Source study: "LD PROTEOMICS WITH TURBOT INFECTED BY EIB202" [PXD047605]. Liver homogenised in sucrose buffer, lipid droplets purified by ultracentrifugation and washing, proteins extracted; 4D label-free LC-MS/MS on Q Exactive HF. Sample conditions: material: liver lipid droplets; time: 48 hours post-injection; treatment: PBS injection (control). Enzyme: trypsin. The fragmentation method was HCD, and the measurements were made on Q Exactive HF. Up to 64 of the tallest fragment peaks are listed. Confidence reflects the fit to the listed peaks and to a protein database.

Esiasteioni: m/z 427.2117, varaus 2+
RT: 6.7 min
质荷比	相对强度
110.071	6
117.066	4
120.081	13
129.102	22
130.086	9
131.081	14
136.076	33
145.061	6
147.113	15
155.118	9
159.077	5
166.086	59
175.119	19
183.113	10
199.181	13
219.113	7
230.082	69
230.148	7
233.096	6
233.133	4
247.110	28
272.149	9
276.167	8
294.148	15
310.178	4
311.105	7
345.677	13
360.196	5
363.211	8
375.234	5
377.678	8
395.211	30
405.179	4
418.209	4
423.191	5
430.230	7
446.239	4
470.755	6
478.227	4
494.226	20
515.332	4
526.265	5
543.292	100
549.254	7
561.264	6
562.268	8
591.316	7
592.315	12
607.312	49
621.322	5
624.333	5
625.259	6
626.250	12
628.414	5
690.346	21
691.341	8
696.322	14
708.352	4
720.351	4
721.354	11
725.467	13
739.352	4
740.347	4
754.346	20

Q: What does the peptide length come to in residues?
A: 7 residues.

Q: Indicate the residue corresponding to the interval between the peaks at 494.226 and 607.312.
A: The difference is 113.086, which corresponds to leucine or isoleucine (L/I), residue mass 113.084.

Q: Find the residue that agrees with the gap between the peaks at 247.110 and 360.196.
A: Gap 113.086: leucine or isoleucine (L/I), residue mass 113.084.

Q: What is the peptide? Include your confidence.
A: VM(ox)LAEM(ox)K
Confidence in the match: 0.99

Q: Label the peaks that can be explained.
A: 129.102 [y1-H2O]; 130.086 [y1-NH3]; 147.113 [y1]; 183.113 [b2-CH4SO]; 219.113 [a2]; 230.148 [y2-CH4SO]; 247.110 [b2]; 294.148 [y2]; 345.677 [y6-CH4SO^2+]; 360.196 [b3]; 377.678 [y6^2+]; 395.211 [parent-CH4SO^2+]; 405.179 [y3-H2O]; 418.209 [parent-H2O^2+]; 423.191 [y3]; 430.230 [y4-CH4SO]; 494.226 [y4]; 607.312 [y5]; 690.346 [y6-CH4SO]; 754.346 [y6]

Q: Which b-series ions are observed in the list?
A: b2 and b3.

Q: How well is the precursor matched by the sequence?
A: +0.4 ppm, based on a calculated m/z of 427.2115.